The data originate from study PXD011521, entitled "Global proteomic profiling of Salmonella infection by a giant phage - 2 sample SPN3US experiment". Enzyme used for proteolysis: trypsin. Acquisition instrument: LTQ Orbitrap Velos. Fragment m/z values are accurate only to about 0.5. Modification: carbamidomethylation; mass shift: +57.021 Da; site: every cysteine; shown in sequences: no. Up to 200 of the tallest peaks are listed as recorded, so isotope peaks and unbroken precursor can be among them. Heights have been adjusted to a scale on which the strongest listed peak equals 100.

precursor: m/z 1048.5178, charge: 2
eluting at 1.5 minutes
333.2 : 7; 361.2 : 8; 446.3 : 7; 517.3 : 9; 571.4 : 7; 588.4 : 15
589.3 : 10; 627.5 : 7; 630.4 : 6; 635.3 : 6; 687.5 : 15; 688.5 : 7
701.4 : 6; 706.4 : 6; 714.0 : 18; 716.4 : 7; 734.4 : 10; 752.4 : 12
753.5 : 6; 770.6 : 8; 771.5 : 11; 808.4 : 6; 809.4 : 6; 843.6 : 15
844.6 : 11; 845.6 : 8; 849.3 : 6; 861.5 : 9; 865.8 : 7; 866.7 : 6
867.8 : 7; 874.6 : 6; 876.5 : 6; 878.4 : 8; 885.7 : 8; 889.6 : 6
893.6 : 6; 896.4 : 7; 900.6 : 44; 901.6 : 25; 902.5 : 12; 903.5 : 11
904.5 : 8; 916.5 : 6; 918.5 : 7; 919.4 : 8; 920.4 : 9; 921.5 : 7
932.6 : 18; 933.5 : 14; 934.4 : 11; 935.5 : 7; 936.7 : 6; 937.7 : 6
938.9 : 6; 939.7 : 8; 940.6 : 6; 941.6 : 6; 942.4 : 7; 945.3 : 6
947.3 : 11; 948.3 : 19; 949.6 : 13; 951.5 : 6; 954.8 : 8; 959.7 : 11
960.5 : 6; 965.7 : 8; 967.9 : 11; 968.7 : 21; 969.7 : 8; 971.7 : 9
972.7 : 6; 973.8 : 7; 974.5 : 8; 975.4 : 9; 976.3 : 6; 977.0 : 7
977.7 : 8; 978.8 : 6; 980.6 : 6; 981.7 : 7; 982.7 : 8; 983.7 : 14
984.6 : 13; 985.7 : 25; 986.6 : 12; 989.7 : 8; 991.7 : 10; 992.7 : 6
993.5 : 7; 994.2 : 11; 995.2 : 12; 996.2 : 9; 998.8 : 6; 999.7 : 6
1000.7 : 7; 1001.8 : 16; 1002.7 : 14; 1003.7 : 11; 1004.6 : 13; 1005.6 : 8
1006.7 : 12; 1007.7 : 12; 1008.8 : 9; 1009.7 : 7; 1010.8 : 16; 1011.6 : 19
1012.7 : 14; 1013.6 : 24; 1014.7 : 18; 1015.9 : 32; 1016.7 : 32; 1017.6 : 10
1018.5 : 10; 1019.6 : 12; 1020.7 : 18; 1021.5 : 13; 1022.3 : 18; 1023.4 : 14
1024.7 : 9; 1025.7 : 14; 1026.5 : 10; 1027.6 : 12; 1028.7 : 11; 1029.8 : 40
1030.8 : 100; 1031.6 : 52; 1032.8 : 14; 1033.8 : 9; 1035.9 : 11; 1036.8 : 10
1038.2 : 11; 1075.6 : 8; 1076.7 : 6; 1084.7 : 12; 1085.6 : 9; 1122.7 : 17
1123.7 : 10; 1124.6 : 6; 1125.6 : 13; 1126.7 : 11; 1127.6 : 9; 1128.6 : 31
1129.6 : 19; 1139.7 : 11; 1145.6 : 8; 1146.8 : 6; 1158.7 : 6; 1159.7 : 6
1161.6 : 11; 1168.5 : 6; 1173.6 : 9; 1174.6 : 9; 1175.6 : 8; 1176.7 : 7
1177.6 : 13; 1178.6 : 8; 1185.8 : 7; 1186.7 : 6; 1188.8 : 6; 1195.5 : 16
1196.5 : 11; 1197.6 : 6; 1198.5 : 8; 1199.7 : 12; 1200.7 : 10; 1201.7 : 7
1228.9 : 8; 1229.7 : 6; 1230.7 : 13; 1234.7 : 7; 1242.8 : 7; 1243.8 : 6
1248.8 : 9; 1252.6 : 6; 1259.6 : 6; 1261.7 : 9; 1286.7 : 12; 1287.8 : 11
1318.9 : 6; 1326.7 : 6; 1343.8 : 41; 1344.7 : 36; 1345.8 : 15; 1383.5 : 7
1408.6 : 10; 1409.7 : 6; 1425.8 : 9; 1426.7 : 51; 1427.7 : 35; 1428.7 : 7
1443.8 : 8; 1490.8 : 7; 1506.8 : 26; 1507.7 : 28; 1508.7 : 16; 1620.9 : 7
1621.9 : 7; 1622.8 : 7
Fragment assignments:
ion	m/z
y5+	588.4
b6+	589.3
y6+	687.5
y6+ 13C	688.5
b7-H2O+	734.4
b7+	752.4
b7+ 13C	753.5
b8+	809.4
y8+	843.6
b9-H2O+	878.4
b9+	896.4
y9+	900.6
y9+ 13C	901.6
b10-H2O+	993.5
y10+	1013.6
y10+ 13C	1014.7
y20++	1019.6
y11+	1084.7
y11+ 13C	1085.6
b12+	1195.5
b12+ 13C	1196.5
y12+	1199.7
y12+ 13C	1200.7
b13-H2O+	1234.7
b13+	1252.6
y13+	1286.7
y13+ 13C	1287.8
y14+	1343.8
y14+ 13C	1344.7
b15+	1408.6
b15+ 13C	1409.7
y15+	1506.8
b16+	1507.7
b16+ 13C	1508.7
Best hit: GPM[Oxidation]SSLYGSDALGGVVNIITK isolated at M+1
Assignment confidence: 0.85
Alternatives: anything else (0.15)
PTMs: oxidation on M3
Theoretical neutral mass: 2094.0667 Da
Explained intensity: 22%
Bond coverage: 11 of 20
Residues whose order the peaks leave open: P2-L6, G14-V15, N17-K21